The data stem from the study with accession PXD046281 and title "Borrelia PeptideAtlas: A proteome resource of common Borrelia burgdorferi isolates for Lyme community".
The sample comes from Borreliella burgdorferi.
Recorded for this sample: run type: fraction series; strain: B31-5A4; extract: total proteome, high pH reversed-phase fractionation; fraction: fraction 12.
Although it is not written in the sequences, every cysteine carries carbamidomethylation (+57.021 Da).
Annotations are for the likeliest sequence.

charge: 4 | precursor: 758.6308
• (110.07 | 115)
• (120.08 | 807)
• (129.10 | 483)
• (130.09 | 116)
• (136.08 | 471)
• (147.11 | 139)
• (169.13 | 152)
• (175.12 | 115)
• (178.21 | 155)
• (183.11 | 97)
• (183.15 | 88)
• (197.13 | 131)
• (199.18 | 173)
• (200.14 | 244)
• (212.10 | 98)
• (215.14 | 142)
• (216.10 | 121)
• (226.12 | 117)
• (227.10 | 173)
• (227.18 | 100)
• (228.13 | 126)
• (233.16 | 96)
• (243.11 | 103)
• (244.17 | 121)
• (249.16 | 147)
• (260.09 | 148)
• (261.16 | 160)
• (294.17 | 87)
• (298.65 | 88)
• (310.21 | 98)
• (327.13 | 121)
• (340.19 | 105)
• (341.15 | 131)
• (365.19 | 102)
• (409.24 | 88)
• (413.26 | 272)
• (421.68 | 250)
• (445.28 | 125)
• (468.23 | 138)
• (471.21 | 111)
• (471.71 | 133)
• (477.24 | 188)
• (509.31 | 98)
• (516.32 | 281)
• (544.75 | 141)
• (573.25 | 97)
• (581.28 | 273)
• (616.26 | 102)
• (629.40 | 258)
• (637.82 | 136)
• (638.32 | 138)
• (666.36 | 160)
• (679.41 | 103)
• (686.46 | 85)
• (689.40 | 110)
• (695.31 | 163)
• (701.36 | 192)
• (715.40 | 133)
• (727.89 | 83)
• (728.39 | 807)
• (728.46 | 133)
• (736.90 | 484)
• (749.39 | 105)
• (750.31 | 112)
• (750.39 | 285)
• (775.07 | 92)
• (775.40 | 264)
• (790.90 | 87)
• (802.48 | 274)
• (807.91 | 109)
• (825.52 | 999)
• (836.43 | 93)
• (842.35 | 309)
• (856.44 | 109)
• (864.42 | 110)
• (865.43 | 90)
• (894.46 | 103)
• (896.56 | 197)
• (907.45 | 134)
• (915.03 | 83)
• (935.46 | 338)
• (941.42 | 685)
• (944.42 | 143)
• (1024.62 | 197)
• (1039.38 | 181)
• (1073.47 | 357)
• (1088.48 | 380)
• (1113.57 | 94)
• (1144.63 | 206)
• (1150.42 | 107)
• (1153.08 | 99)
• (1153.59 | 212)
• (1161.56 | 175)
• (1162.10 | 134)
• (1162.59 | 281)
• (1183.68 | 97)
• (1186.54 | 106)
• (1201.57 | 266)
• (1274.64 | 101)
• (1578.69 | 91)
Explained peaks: 147.11 is y1 +K, 445.28 is y4 +QVA, 516.32 is y5 +A, 629.40 is y6 +I, 728.46 is y7 +V, 825.52 is y8 +P, 413.26 is y8^2, 896.56 is y9 +A, 1024.62 is y11 +GA, 365.19 is b3 +NHL, 695.31 is b7, 842.35 is b8 +M[+15.9949], 421.68 is b8^2, 941.42 is b9 +V, 471.21 is b9^2, 1088.48 is b10 +F, 544.75 is b10^2, 1201.57 is b11 +I, 129.10 is y1-18, 130.09 is y1-17, 200.14 is y2-18, 856.44 is y20-18^2, 907.45 is y21-17^2, 216.10 is SGA internal, 310.21 is PVI internal, 509.31 is PVIAQ internal, 110.07 is imm. H, 120.08 is imm. F
Putative peptide: NHLSGADM[+15.9949]VFITAGM[+15.9949]GGGTGTGAAPVIAQVAK
Conf.: 98%
Modified residues: oxidation on M8 and oxidation on M15
Error: +1.3 ppm
Intensity explained: 39%
Bonds covered: 14 of 31
Neutral mass: 3030.494 Da